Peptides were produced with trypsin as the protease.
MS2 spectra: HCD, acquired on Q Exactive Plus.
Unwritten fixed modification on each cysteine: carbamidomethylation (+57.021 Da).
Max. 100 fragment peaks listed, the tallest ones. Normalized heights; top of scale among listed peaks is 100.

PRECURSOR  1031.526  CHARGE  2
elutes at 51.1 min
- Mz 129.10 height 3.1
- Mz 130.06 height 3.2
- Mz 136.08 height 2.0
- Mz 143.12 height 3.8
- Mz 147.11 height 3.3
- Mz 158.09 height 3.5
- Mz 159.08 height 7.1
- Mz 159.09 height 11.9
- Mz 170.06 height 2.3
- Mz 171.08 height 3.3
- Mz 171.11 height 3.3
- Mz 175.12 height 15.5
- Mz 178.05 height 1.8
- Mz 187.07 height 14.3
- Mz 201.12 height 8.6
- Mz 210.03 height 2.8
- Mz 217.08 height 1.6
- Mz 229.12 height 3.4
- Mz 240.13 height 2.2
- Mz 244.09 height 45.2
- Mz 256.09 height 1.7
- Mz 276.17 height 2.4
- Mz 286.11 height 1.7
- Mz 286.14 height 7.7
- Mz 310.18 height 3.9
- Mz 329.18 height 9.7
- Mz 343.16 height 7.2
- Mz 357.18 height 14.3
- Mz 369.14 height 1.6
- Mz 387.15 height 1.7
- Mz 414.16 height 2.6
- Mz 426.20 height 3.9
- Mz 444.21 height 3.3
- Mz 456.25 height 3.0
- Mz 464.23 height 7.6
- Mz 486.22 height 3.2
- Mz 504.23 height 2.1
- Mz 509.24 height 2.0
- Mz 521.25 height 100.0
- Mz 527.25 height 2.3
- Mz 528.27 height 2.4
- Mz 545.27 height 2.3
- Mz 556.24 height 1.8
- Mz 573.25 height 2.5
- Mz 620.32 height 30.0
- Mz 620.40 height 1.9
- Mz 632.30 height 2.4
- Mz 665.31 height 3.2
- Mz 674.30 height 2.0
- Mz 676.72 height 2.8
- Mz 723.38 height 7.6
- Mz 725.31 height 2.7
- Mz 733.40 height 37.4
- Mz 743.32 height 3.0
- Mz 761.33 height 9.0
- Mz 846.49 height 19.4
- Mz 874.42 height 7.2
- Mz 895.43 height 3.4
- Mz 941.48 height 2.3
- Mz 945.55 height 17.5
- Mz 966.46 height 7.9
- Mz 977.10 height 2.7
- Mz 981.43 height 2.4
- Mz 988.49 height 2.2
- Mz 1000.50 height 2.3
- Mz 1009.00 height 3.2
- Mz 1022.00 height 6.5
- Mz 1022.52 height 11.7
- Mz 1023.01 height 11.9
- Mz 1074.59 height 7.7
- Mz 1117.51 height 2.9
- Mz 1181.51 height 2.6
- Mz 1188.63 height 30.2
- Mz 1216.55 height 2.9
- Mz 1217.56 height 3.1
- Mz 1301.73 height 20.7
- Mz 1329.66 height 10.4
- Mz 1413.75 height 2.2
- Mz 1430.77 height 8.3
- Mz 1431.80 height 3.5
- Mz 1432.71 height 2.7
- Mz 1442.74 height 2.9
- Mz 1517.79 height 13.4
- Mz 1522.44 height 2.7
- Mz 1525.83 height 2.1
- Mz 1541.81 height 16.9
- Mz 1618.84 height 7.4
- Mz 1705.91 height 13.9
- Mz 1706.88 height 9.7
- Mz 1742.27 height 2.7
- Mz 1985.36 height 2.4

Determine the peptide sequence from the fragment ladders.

The precursor has m/z 1031.526 and charge 2+, which gives a neutral mass of 2061.037 Da.

y ions read from the C-terminal end; the starting point is water plus a proton (19.018):
y1 175.12: +156.10 = R
y2 276.17: +101.05 = T
y4 464.23: +188.06 = possibly G + M, or S + T
y5 521.25: +57.02 = G
y6 620.32: +99.07 = V
y7 733.40: +113.08 = L/I
y8 846.49: +113.09 = L/I
y9 945.55: +99.06 = V
y10 1074.59: +129.04 = E
y11 1188.63: +114.04 = N
y12 1301.73: +113.10 = L/I
y13 1430.77: +129.04 = E
y14 1517.79: +87.02 = S
y15 1618.84: +101.05 = T
Whole peptide (MH+) minus the last y ion: 443.20 = an unresolved gap

For the b series, read from the N-terminus and start from a proton (1.007):
b? 187.07: +186.06 = possibly W, or A + D, or E + G
b? 244.09: +57.02 = G
b? 357.18: +113.09 = L/I
b? 444.21: +87.03 = S
b? 545.27: +101.06 = T
b? 632.30: +87.03 = S
b? 761.33: +129.03 = E
b? 874.42: +113.09 = L/I
b? 1117.51: +243.09 = possibly D + Q, or E + N, or G + W
b? 1329.66: +212.15 = possibly L/I + V
b? 1442.74: +113.08 = L/I
b? 1541.81: +99.07 = V

The steps fix (186.06 Da)GLSTSELNEVLLVG(188.06 Da)TR, where a mass stands for residues that they leave open. I and L are not distinguished.

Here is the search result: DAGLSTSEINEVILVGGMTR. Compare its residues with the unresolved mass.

DA weighs 186.064, for the gap of 186.06.
GM weighs 188.062, for the gap of 188.06.
Whole peptide: calculated 2061.041 Da, measured 2061.037.

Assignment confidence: 99%
Fragment annotation: 175.12 y1+, 276.17 y2+, 464.23 y4+, 521.25 y5+, 620.32 y6+, 733.40 y7+, 846.49 y8+, 945.55 y9+, 1074.59 y10+, 1188.63 y11+, 1301.73 y12+, 1430.77 y13+, 1517.79 y14+, 1618.84 y15+, 1705.91 y16+, 187.07 b2+, 244.09 b3+, 357.18 b4+, 444.21 b5+, 545.27 b6+, 632.30 b7+, 761.33 b8+, 874.42 b9+, 1117.51 b11+, 1216.55 b12+, 1329.66 b13+, 1442.74 b14+, 1541.81 b15+, 158.09 y1-NH3+, 504.23 y5-NH3+, 1413.75 y13-NH3+, 426.20 b5-H2O+, 527.25 b6-H2O+, 743.32 b8-H2O+, 159.08 a2+, 329.18 a4+, 1022.52 precursor-H2O++, 1023.01 precursor-NH3++, 143.12 int(GL-CO), 171.11 int(GL), 201.12 int(LS), 217.08 int(SE), 229.12 int(EV), 343.16 int(NEV), 456.25 int(INEV), 486.22 int(EINE), 1217.56 b12+ M+1